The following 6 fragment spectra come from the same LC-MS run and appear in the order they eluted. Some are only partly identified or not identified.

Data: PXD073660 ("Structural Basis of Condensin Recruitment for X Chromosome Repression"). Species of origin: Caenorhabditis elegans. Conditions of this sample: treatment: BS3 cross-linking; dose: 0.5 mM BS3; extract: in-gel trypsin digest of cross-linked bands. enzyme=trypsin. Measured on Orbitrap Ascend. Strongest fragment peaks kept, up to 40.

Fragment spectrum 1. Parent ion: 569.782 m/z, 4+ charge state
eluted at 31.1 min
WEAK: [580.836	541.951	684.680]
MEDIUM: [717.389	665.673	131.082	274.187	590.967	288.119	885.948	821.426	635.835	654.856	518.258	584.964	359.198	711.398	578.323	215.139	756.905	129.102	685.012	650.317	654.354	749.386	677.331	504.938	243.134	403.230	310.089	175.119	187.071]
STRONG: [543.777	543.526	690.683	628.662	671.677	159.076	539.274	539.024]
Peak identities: {"y1": 175.119, "y2": 274.187, "y3": 403.230, "y4": 518.258, "y6": 717.389, "y6++": 359.198, "b2": 159.076, "b3": 288.119, "a2": 131.082}
Candidate sequences:
#1 TGELEENK(cam)DIMLEAKDEVR [0.10]
#2 TGELEENKD(cam)IMLEAKDEVR [0.05]
#3 TGELE(cam)ENKDIMLEAKDEVR [0.05]
#4 TGELEE(cam)NKDIMLEAKDEVR [0.05]
Same sequence; the site is what is uncertain.

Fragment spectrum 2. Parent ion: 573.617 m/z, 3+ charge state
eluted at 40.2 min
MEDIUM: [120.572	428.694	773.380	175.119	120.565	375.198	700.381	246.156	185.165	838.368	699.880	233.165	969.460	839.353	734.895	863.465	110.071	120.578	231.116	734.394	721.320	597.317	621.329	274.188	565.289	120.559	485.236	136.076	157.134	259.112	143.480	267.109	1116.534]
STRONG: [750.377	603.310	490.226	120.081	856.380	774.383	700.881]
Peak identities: {"y1": 175.119, "y2": 246.156, "y3": 375.198, "y4": 490.226, "y5": 603.310, "y6": 750.377, "y7": 863.465, "b7": 856.380, "b7++": 428.694, "b8": 969.460, "b8++": 485.236, "b9": 1116.534, "y13-NH3++": 773.380, "b2-H2O": 267.109, "b7-H2O": 838.368, "b7-NH3": 839.353, "Imm-F": 120.081}
Candidate sequences:
#1 (ac)-NQKAEQDLFIDEAR [0.85]
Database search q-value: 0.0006
Residues the ladder does not order: N1-D7

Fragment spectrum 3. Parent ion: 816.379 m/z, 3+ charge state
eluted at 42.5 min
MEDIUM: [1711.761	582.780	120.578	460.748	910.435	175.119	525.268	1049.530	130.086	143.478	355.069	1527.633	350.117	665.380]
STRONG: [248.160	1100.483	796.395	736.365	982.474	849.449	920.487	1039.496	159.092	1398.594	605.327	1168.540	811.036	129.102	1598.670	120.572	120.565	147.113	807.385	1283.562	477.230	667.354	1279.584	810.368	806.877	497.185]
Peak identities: {"y1": 147.113, "y2": 248.160, "y4": 477.230, "y5": 605.327, "y6": 736.365, "y7": 849.449, "y8": 920.487, "y8++": 460.748, "y9": 1049.530, "y9++": 525.268, "y10++": 582.780, "y11": 1279.584, "b6": 667.354, "b7": 796.395, "b8": 982.474, "b9": 1039.496, "b10": 1168.540, "b11": 1283.562, "b12": 1398.594, "b13": 1527.633, "b14": 1598.670, "b15": 1711.761, "b19++": 1100.483, "y1-H2O": 129.102, "y1-NH3": 130.086, "parent-H2O+++": 810.368, "Imm-W": 159.092}
Candidate sequences:
#1 (+26)-NGIRAEEWGEDDEAIMKNDTK [0.70]

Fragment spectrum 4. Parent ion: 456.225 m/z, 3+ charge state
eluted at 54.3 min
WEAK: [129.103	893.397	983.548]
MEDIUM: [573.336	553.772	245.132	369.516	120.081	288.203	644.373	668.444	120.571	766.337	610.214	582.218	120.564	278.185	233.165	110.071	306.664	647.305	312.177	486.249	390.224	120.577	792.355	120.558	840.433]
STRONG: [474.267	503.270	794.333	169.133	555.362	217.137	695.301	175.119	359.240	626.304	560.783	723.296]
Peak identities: {"y1": 175.119, "y2": 288.203, "y3": 359.240, "y4": 474.267, "y5": 573.336, "y6": 644.373, "y9": 983.548, "b2": 245.132, "b5": 610.214, "b6": 723.296, "b7": 794.333, "b8": 893.397, "a2": 217.137, "a5": 582.218, "a6": 695.301, "a7": 766.337}
Candidate sequences:
#1 LMDPELAVDALR with an aluminium ion in place of three protons (+23.958 Da); the site is not settled [0.90]

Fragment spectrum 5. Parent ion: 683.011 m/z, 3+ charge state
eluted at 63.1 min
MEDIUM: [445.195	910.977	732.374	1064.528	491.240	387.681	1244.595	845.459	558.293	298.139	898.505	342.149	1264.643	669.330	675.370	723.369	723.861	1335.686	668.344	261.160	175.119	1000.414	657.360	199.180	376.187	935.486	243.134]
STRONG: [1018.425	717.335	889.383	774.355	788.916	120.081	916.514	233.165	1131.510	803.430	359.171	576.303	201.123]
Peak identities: {"y1": 175.119, "y4": 491.240, "y6": 717.335, "y6++": 359.171, "y7": 889.383, "y7++": 445.195, "y8": 1018.425, "y9": 1131.510, "y10": 1244.595, "b2": 261.160, "b3": 376.187, "b5": 576.303, "b6": 675.370, "b7": 803.430, "b8": 916.514, "y8-H2O": 1000.414, "b5-H2O": 558.293, "b6-H2O": 657.360, "b8-H2O": 898.505, "a2": 233.165, "internal TV": 201.123, "internal LE": 243.134, "Imm-F": 120.081}
Candidate sequences:
#1 FLDTVVQLLED(cam)PENMAR [0.35]
#2 FLDTVVQLLEDPE(cam)NMAR [0.35]
Same sequence; the site is what is uncertain.

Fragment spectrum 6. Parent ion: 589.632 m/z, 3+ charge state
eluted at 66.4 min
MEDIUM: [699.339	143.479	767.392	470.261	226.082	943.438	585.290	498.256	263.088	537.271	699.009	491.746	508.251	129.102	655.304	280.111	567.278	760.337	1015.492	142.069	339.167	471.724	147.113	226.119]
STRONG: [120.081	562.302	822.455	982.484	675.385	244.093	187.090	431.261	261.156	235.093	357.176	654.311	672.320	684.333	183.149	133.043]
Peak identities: {"y1": 147.113, "y2": 261.156, "y4": 431.261, "y5": 562.302, "y6": 675.385, "y7": 822.455, "y8": 982.484, "y8++": 491.746, "b2": 244.093, "b3": 357.176, "b4": 470.261, "b5": 585.290, "b6": 672.320, "y1-H2O": 129.102, "b2-H2O": 226.082, "b3-H2O": 339.167, "b5-H2O": 567.278, "b6-H2O": 654.311, "b7-H2O": 767.392, "Imm-F": 120.081, "Imm-C(cam)": 133.043}
Candidate sequences:
#1 (ac)-SNILDSIC(cam)FIMGINK [0.85]
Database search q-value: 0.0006
Residues the ladder does not order: S1-N2, G12-I13